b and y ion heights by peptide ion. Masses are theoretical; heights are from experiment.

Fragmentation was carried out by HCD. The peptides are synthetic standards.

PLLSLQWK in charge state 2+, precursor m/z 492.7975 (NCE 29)
> ion at 147.113, 56 <y1>
> ion at 211.144, 559 <b2>
> ion at 324.228, 86 <b3>
> ion at 333.192, 232 <y2>
> ion at 411.260, 33 <b4>
> ion at 461.251, 68 <y3>
> ion at 524.344, 12 <b5>
> ion at 574.335, 78 <y4>
> ion at 652.403, 32 <b6>
> ion at 661.367, 400 <y5>
> ion at 774.451, 1000 <y6>
> ion at 887.535, 397 <y7>

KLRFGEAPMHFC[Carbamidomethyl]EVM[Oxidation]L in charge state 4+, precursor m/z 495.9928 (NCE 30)
> ion at 132.102, 476 <y1>
> ion at 242.186, 21 <b2>
> ion at 279.137, 48 <y2>
> ion at 366.214, 17 <b6++>
> ion at 389.875, 33 <b10+++>
> ion at 401.732, 49 <b7++>
> ion at 450.259, 17 <b8++>
> ion at 492.241, 238 <b12+++>
> ion at 515.779, 31 <b9++>
> ion at 535.255, 1000 <b13+++>
> ion at 568.278, 229 <b14+++>
> ion at 584.308, 67 <b10++>
> ion at 617.290, 15 <b15+++>
> ion at 657.842, 53 <b11++>
> ion at 731.420, 25 <b6>
> ion at 737.858, 60 <b12++>
> ion at 802.379, 700 <b13++>
> ion at 851.913, 282 <b14++>

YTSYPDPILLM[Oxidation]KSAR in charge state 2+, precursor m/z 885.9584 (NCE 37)
> ion at 175.119, 286 <y1>
> ion at 246.156, 43 <y2>
> ion at 265.118, 647 <b2>
> ion at 333.188, 187 <y3>
> ion at 352.150, 183 <b3>
> ion at 417.747, 64 <y7++>
> ion at 461.283, 281 <y4>
> ion at 522.815, 927 <y9++>
> ion at 580.329, 58 <y10++>
> ion at 608.318, 205 <y5>
> ion at 628.855, 270 <y11++>
> ion at 721.403, 383 <y6>
> ion at 834.487, 502 <y7>
> ion at 947.571, 58 <y8>
> ion at 1044.623, 1000 <y9>
> ion at 1159.650, 150 <y10>
> ion at 1256.703, 610 <y11>

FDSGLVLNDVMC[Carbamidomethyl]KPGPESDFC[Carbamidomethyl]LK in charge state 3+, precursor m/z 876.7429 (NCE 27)
> ion at 147.113, 44 <y1>
> ion at 260.197, 22 <y2>
> ion at 263.103, 196 <b2>
> ion at 350.135, 57 <b3>
> ion at 407.156, 61 <b4>
> ion at 420.228, 33 <y3>
> ion at 520.240, 227 <b5>
> ion at 567.296, 95 <y4>
> ion at 575.266, 112 <y10++>
> ion at 619.309, 168 <b6>
> ion at 639.313, 100 <y11++>
> ion at 719.329, 68 <y12++>
> ion at 732.393, 56 <b7>
> ion at 769.355, 57 <y6>
> ion at 784.849, 228 <y13++>
> ion at 834.383, 177 <y14++>
> ion at 846.436, 23 <b8>
> ion at 891.897, 188 <y15++>
> ion at 948.918, 615 <y16++>
> ion at 961.463, 38 <b9>
> ion at 995.450, 34 <y8>
> ion at 1005.460, 1000 <y17++>
> ion at 1052.472, 40 <y9>
> ion at 1054.994, 810 <y18++>
> ion at 1060.531, 33 <b10>
> ion at 1111.536, 90 <y19++>
> ion at 1140.047, 129 <y20++>
> ion at 1149.525, 408 <y10>
> ion at 1183.563, 200 <y21++>
> ion at 1241.077, 78 <y22++>
> ion at 1277.620, 30 <y11>
> ion at 1437.650, 38 <y12>
> ion at 1568.691, 28 <y13>

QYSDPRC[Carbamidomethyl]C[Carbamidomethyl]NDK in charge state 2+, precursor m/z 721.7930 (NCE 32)
> ion at 147.113, 90 <y1>
> ion at 262.140, 78 <y2>
> ion at 292.129, 74 <b2>
> ion at 376.183, 28 <y3>
> ion at 379.161, 18 <b3>
> ion at 475.203, 1000 <y7++>
> ion at 494.188, 80 <b4>
> ion at 536.213, 17 <y4>
> ion at 576.232, 37 <y9++>
> ion at 591.241, 14 <b5>
> ion at 648.740, 60 <b10++>
> ion at 657.764, 65 <y10++>
> ion at 696.244, 36 <y5>
> ion at 949.398, 781 <y7>
> ion at 1064.425, 28 <y8>
> ion at 1151.457, 95 <y9>
> ion at 1181.446, 17 <b9>
> ion at 1296.473, 34 <b10>
> ion at 1314.520, 29 <y10>

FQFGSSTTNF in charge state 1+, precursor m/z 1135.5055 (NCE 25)
> ion at 276.134, 427 <b2>
> ion at 280.129, 86 <y2>
> ion at 381.177, 80 <y3>
> ion at 423.203, 154 <b3>
> ion at 480.224, 152 <b4>
> ion at 482.225, 112 <y4>
> ion at 567.256, 216 <b5>
> ion at 569.257, 125 <y5>
> ion at 654.288, 163 <b6>
> ion at 656.289, 134 <y6>
> ion at 713.310, 252 <y7>
> ion at 755.336, 188 <b7>
> ion at 856.384, 180 <b8>
> ion at 860.378, 1000 <y8>
> ion at 970.427, 287 <b9>
> ion at 988.437, 73 <y9>

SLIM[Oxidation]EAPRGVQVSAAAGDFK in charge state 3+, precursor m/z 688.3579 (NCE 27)
> ion at 147.113, 43 <y1>
> ion at 201.123, 385 <b2>
> ion at 294.181, 240 <y2>
> ion at 314.207, 161 <b3>
> ion at 383.690, 8 <y8++>
> ion at 409.208, 10 <y3>
> ion at 461.243, 68 <b4>
> ion at 466.230, 56 <y4>
> ion at 486.253, 16 <b9++>
> ion at 497.254, 7 <y10++>
> ion at 535.787, 16 <b10++>
> ion at 537.267, 95 <y5>
> ion at 590.285, 30 <b5>
> ion at 599.816, 55 <b11++>
> ion at 608.304, 124 <y6>
> ion at 649.350, 30 <b12++>
> ion at 653.349, 20 <y13++>
> ion at 661.323, 50 <b6>
> ion at 679.341, 125 <y7>
> ion at 692.866, 17 <b13++>
> ion at 701.875, 400 <y14++>
> ion at 728.385, 12 <b14++>
> ion at 737.394, 366 <y15++>
> ion at 758.375, 6 <b7>
> ion at 766.373, 240 <y8>
> ion at 801.915, 677 <y16++>
> ion at 865.441, 103 <y9>
> ion at 875.433, 1000 <y17++>
> ion at 914.476, 7 <b8>
> ion at 931.975, 369 <y18++>
> ion at 971.498, 15 <b9>
> ion at 993.500, 43 <y10>
> ion at 1070.566, 33 <b10>
> ion at 1149.590, 10 <y12>
> ion at 1198.625, 22 <b11>
> ion at 1297.693, 10 <b12>

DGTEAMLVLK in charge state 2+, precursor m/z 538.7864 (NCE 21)
> ion at 147.113, 459 <y1>
> ion at 173.056, 92 <b2>
> ion at 260.197, 354 <y2>
> ion at 274.103, 488 <b3>
> ion at 359.265, 206 <y3>
> ion at 402.238, 40 <y7++>
> ion at 403.146, 159 <b4>
> ion at 452.762, 522 <y8++>
> ion at 472.349, 207 <y4>
> ion at 474.183, 116 <b5>
> ion at 481.273, 43 <y9++>
> ion at 603.390, 472 <y5>
> ion at 605.224, 49 <b6>
> ion at 674.427, 1000 <y6>
> ion at 718.308, 105 <b7>
> ion at 803.470, 831 <y7>
> ion at 817.376, 119 <b8>
> ion at 904.517, 130 <y8>
> ion at 930.460, 125 <b9>

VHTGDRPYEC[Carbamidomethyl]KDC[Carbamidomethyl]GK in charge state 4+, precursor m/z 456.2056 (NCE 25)
> ion at 147.113, 16 <y1>
> ion at 204.134, 21 <y2>
> ion at 237.135, 298 <b2>
> ion at 240.100, 7 <y4++>
> ion at 304.147, 15 <y5++>
> ion at 333.670, 27 <b6++>
> ion at 338.182, 30 <b3>
> ion at 364.165, 95 <y3>
> ion at 382.196, 8 <b7++>
> ion at 384.162, 213 <y6++>
> ion at 386.164, 7 <y9+++>
> ion at 438.197, 34 <y10+++>
> ion at 448.684, 11 <y7++>
> ion at 463.728, 16 <b8++>
> ion at 479.192, 117 <y4>
> ion at 486.886, 35 <b12+++>
> ion at 495.547, 88 <y12+++>
> ion at 510.231, 16 <b5>
> ion at 528.249, 101 <b9++>
> ion at 529.229, 1000 <y13+++>
> ion at 559.237, 66 <b14+++>
> ion at 574.916, 287 <y14+++>
> ion at 578.742, 44 <y9++>
> ion at 607.287, 33 <y5>
> ion at 608.264, 24 <b10++>
> ion at 656.792, 9 <y10++>
> ion at 714.306, 14 <y11++>
> ion at 742.816, 45 <y12++>
> ion at 767.317, 15 <y6>
> ion at 793.340, 26 <y13++>